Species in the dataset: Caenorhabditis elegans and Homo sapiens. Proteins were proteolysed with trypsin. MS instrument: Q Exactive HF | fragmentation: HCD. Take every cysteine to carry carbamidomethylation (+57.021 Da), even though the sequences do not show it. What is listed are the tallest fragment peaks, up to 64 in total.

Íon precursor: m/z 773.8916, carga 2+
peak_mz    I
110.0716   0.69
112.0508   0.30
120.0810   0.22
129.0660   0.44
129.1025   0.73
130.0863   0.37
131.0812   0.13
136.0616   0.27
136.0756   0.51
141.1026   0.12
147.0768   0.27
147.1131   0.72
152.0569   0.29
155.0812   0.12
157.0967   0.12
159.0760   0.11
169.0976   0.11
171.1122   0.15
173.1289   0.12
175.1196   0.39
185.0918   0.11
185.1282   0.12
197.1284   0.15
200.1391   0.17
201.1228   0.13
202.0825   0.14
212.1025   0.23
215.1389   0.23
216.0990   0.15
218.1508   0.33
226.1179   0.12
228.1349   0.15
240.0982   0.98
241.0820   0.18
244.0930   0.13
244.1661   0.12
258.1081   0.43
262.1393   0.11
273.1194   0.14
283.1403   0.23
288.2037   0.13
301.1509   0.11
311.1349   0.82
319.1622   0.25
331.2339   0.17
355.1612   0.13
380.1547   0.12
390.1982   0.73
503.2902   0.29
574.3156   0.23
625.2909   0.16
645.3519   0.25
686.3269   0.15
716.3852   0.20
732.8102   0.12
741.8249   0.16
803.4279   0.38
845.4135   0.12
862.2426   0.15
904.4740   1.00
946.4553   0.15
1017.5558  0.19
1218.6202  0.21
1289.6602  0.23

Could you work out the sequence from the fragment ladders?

The 2+ precursor ion, m/z 773.8916, has neutral mass 1545.769 Da.

With water plus a proton (19.018) as the starting point, the y ladder from the C-terminus reads:
y1 147.1131: +128.0953 = K
y2 262.1393: +115.0262 = D
y3 319.1622: +57.0229 = G
y4 390.1982: +71.0360 = A
y5 503.2902: +113.0920 = L/I
y6 574.3156: +71.0254 = A
y7 645.3519: +71.0363 = A
y8 716.3852: +71.0333 = A
y9 803.4279: +87.0427 = S
y10 904.4740: +101.0461 = T
y11 1017.5558: +113.0818 = L/I
y13 1218.6202: +201.0644 = a gap, perhaps N + S
y14 1289.6602: +71.0400 = A
Delta (MH+ - last y): 257.12 = a gap, perhaps A + W, or E + Q

Combined: [gap 257.12]A[gap 201.0644]LTSAAALAGDK. These steps give only the mass of each gap. Any L could be I.

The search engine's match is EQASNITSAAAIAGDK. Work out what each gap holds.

257.12: EQ, 257.101 by calculation
201.0644: SN, 201.075 by calculation
The whole peptide comes to 1545.763 Da, against 1545.769 measured.

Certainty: firm
Explained peaks:
internal AG: 129.0660
y1-18: 129.1025
y1-17: 130.0863
internal AS-28: 131.0812
y1: 147.1131
internal AS: 159.0760
internal AI: 185.1282
internal IT-18: 197.1284
internal NI-28: 200.1391
internal SN: 202.0825
internal IT: 215.1389
internal NI: 228.1349
b2-18: 240.0982
b2-17: 241.0820
internal AGD: 244.0930
b2: 258.1081
y2: 262.1393
internal ASN: 273.1194
a3: 301.1509
b3-18: 311.1349
y3: 319.1622
y4: 390.1982
y5: 503.2902
y6: 574.3156
b6-18: 625.2909
y7: 645.3519
y8: 716.3852
y9: 803.4279
y10: 904.4740
y11: 1017.5558
y13: 1218.6202
y14: 1289.6602